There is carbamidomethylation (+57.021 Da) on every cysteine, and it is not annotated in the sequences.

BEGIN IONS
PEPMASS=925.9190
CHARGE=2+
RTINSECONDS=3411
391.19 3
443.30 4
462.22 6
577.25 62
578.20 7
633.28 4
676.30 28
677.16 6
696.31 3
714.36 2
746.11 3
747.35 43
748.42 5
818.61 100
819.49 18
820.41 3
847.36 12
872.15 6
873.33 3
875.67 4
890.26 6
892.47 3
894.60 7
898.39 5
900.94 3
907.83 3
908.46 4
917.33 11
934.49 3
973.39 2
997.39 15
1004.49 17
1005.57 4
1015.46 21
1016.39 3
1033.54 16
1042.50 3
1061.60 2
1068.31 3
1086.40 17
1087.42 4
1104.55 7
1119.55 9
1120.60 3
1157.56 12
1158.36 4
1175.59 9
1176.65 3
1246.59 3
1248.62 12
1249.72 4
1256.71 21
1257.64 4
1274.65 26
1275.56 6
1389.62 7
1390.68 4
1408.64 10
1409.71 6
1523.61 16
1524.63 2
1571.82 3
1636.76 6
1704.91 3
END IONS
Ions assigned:
  391.19 y3
  443.30 b4
  462.22 y4
  577.25 y5
  578.20 y5+i
  676.30 y6
  677.16 y6+i
  714.36 b6-H2O
  747.35 y7
  748.42 y7+i
  818.61 y8
  819.49 y8+i
  847.36 b7
  875.67 y16^2
  934.49 b8
  1004.49 y10
  1015.46 b9-H2O
  1016.39 b9-H2O+i
  1033.54 b9
  1086.40 b10-H2O
  1087.42 b10-H2O+i
  1104.55 b10
  1119.55 y11
  1120.60 y11+i
  1157.56 b11-H2O
  1175.59 b11
  1176.65 b11+i
  1246.59 a12
  1248.62 y12
  1249.72 y12+i
  1256.71 b12-H2O
  1274.65 b12
  1275.56 b12+i
  1389.62 b13
  1408.64 y13
  1409.71 y13+i
  1523.61 y14
  1524.63 y14+i
  1571.82 b15-H2O
  1636.76 y15
Leading candidate: TILDCEDSVAAVDAEDK
Est. probability: 99%
Competing matches: none in contention
Chemical formula: C75H123N19O33S; Calculated mass: 1849.8251 Da; Matched intensity: 84%; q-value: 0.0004; Protein's organism: Escherichia coli; Specificity: one end was not made by the enzyme; Order not shown by the fragments: E15-K17

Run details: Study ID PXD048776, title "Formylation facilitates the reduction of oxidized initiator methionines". The sample material stems from Escherichia coli. Sample details: method: C18 nanoLC, Orbitrap Fusion Lumos, positive mode, DDA CID. Proteolysis: trypsin. Ion dissociation was performed by CID. Fragment m/z values are accurate only to about 0.5.